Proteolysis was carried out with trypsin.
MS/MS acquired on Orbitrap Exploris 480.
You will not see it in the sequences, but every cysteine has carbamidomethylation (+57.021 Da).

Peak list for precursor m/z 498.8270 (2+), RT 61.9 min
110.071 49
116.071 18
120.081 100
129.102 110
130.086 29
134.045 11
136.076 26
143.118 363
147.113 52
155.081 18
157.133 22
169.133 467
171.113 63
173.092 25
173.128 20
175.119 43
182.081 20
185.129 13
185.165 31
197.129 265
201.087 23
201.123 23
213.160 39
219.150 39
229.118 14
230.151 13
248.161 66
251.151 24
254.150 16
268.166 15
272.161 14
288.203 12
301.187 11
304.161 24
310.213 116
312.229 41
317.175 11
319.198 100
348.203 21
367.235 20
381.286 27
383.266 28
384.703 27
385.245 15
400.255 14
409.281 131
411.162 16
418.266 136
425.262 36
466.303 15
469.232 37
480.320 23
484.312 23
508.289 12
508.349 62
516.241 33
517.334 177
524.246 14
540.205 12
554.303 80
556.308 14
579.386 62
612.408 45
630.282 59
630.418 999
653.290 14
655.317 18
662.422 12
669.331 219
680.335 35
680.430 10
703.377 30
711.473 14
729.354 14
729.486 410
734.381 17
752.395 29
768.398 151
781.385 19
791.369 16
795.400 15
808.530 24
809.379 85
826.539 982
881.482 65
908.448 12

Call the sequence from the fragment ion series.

From precursor m/z 498.8270 and charge 2+, the neutral mass comes to 995.639 Da.

Here is the y series, read from the C-terminus and starting from water plus a proton (19.018):
y1 147.113: +128.095 = K
y2 248.161: +101.048 = T
y3 319.198: +71.037 = A
y4 418.266: +99.068 = V
y5 517.334: +99.068 = V
y6 630.418: +113.084 = L/I
y7 729.486: +99.068 = V
y8 826.539: +97.053 = P
Taking the last y ion from MH+ leaves 170.11 = a gap that fits A + V, or G + L/I (order open)

Stepping through the b ions from the N-terminus, beginning from a proton (1.007):
b2 171.113: +170.106 = a gap that fits A + V, or G + L/I (order open)
b3 268.166: +97.053 = P
b4 367.235: +99.069 = V
b5 480.320: +113.085 = L/I
b6 579.386: +99.066 = V

These steps get as far as (170.106 Da)PVLVVATK, leaving the gaps open. Read L as L or I.

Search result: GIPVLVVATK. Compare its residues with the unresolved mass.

GI accounts for the 170.106 gap (calc. 170.106).
Its calculated mass is 995.638 Da, and the precursor gives 995.639.

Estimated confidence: 99%
Ions assigned: 630.418 (y6) | 826.539 (y8) | 169.133 (PV-CO internal) | 729.486 (y7) | 143.118 (a2) | 197.129 (PV internal) | 517.334 (y5) | 418.266 (y4) | 409.281 (PVLV internal) | 310.213 (IPV internal) | 129.102 (y1-H2O) | 319.198 (y3) | 248.161 (y2) | 171.113 (b2) | 508.349 (PVLVV internal) | 579.386 (b6) | 147.113 (y1) | 612.408 (y6-H2O) | 312.229 (VLV internal) | 213.160 (VL internal) | 185.165 (VL-CO internal) | 130.086 (y1-NH3) | 383.266 (LVVA internal) | 173.092 (AT internal) | 808.530 (y8-H2O) | 480.320 (b5) | 367.235 (b4) | 155.081 (AT-H2O internal) | 254.150 (VAT-H2O internal) | 268.166 (b3) | 711.473 (y7-H2O) | 272.161 (VAT internal) | 400.255 (y4-H2O) | 230.151 (y2-H2O) | 301.187 (y3-H2O)